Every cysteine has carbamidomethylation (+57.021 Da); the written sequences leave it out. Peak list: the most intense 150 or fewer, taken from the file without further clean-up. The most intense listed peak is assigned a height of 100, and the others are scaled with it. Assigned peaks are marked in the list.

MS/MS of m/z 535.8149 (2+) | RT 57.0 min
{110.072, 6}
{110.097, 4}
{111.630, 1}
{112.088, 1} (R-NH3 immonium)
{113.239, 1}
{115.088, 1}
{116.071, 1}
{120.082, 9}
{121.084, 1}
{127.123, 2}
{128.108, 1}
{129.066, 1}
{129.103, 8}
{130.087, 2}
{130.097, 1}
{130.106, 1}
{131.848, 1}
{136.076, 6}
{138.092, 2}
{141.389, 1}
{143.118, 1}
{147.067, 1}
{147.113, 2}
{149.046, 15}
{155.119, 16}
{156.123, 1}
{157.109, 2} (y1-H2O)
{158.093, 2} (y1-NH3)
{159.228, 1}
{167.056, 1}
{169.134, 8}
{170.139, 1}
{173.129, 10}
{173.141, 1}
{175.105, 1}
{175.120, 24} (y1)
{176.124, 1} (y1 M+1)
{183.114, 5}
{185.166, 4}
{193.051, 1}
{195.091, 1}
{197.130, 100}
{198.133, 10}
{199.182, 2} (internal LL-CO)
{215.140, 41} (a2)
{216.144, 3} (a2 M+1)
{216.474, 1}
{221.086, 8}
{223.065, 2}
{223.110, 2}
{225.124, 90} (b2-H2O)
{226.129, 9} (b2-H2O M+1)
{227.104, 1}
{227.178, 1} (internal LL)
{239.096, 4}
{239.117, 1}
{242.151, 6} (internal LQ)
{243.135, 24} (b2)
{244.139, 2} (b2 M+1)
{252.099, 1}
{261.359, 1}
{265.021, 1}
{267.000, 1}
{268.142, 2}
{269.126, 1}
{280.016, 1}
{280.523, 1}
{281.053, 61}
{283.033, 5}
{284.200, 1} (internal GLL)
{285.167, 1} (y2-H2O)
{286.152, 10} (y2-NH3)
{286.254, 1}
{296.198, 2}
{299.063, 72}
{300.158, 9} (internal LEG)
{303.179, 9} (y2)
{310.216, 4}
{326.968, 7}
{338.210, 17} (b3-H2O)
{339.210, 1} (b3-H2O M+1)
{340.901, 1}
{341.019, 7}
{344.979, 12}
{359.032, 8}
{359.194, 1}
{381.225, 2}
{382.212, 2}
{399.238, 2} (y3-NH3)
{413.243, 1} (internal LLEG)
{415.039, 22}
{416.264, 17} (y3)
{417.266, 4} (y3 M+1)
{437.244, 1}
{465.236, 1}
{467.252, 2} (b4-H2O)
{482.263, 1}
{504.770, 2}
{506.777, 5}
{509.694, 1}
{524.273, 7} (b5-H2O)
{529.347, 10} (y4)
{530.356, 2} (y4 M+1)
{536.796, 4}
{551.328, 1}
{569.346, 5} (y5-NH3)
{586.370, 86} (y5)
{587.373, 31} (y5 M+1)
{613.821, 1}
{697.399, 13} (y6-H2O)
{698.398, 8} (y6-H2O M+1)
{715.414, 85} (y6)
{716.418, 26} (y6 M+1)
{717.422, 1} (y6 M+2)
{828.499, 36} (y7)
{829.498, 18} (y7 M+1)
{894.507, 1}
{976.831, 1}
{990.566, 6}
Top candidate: [+42.0106]-SLLEGLLQR, high
Mass error: +1.9 ppm
Intensity explained: 56%

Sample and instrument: Derived from Homo sapiens. The proteins were cleaved with trypsin. Fragmentation mode: HCD.